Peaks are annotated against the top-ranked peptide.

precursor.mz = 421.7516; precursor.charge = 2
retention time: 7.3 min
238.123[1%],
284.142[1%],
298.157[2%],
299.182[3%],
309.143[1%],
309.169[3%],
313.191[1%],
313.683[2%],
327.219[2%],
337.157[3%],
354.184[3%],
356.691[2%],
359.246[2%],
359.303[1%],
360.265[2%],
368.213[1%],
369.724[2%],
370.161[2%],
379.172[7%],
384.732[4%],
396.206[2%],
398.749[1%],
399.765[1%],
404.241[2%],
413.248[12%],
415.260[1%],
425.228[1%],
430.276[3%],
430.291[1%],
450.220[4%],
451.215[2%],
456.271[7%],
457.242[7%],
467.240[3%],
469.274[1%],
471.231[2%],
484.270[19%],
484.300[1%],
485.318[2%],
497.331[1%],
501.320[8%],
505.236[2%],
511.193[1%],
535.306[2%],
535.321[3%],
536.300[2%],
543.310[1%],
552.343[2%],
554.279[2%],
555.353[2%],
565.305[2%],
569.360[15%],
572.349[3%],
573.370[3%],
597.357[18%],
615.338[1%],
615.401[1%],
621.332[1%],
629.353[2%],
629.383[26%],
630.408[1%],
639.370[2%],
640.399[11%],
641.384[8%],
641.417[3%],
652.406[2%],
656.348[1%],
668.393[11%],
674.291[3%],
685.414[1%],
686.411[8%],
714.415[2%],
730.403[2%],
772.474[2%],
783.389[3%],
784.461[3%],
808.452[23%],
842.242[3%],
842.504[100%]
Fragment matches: 359.246 = y3 +LAR; 501.320 = y5 +AA; 629.383 = y7 +GA; 484.270 = b5; 597.357 = b6 +L; 299.182 = b6 2+; 668.393 = b7 +A; 484.300 = y5-NH3; 396.206 = b4-NH3; 467.240 = b5-NH3; 456.271 = a5; 569.360 = a6; 640.399 = a7; 413.248 = p-NH3 2+; 842.504 = p
Leading candidate: (cam)-RGAAALAR [low, 55%]
Measured neutral mass: 841.489 Da

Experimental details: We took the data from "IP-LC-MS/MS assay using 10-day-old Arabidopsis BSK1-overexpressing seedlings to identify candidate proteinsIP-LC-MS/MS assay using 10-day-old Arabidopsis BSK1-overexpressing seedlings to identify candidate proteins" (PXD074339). The origin of the sample is Arabidopsis thaliana. Recorded for this sample: material: seedlings; time: 10 days; extract: anti-GFP immunoprecipitation. Enzyme: trypsin. Data were collected with CID fragmentation on timsTOF Pro.